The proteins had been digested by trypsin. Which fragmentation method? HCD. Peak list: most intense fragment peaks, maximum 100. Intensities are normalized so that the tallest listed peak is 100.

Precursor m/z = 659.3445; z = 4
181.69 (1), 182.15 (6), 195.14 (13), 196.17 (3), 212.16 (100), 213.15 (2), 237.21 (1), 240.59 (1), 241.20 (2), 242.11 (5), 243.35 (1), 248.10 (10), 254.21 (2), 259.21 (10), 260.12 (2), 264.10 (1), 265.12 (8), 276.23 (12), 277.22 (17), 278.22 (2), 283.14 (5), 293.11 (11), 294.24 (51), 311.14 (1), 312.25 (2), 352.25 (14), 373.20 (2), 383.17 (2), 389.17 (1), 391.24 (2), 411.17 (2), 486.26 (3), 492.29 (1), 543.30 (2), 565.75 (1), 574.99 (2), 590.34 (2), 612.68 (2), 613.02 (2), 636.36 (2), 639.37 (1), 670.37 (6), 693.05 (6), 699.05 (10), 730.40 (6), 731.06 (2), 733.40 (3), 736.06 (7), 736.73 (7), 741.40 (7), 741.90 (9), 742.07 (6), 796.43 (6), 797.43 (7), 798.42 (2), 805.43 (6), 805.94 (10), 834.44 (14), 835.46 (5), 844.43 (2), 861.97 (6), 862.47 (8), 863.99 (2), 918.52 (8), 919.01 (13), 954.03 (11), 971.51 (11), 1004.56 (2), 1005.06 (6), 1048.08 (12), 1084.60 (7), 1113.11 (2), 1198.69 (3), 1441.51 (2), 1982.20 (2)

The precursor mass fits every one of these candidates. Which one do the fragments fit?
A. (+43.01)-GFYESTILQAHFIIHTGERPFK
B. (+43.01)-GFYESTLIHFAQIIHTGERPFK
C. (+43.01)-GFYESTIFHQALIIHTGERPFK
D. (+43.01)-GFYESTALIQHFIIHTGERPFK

Answer: D ((+43.01)-GFYESTALIQHFIIHTGERPFK).

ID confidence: 99%
Fragment matches:
- 391.24: y3+
- 733.40: y6+
- 834.44: y7+
- 971.51: y8+
- 486.26: y8++
- 1084.60: y9+
- 741.40: y12++
- 805.43: y13++
- 861.97: y14++
- 574.99: y14+++
- 918.52: y15++
- 612.68: y15+++
- 954.03: y16++
- 636.36: y16+++
- 1004.56: y17++
- 1048.08: y18++
- 699.05: y18+++
- 742.07: y19+++
- 796.43: y20+++
- 248.10: b2+
- 411.17: b3+
- 590.34: y10-H2O++
- 383.17: a3+
- 242.11: STA-H2O internal
- 260.12: STA internal
- 389.17: ESTA internal
- 613.02: y15+++ M+1
- 741.90: y12++ M+1
- 805.94: y13++ M+1
- 862.47: y14++ M+1